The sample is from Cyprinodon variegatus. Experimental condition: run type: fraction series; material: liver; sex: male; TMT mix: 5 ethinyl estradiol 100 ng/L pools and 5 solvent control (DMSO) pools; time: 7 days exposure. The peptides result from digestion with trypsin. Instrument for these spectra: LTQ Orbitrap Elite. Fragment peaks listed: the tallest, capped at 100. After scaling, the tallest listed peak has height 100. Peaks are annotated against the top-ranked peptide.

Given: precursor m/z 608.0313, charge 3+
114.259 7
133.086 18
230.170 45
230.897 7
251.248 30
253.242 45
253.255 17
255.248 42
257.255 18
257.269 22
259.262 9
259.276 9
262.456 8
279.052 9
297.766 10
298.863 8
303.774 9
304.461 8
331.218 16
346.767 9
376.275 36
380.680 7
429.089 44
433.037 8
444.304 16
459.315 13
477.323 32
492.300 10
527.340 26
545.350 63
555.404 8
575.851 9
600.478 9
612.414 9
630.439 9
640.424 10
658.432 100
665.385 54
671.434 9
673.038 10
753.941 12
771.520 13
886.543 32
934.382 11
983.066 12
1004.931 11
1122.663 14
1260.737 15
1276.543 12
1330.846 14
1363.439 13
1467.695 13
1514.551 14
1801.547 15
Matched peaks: {"230.170": "cleaved tag", "331.218": "b_1", "376.275": "y_1", "444.304": "b_2", "459.315": "y_2-H2O", "477.323": "y_2", "527.340": "b_3-H2O", "545.350": "b_3", "630.439": "a_4", "640.424": "b_4-H2O", "658.432": "b_4", "665.385": "y_4", "771.520": "b_5", "886.543": "b_6"}
Top hit: [+229.1629]-TLTLLDTGIGMTK[+229.1629] (0.50); alternatively [+229.1629]-TLTLIDTGIGMTK[+229.1629] (0.50)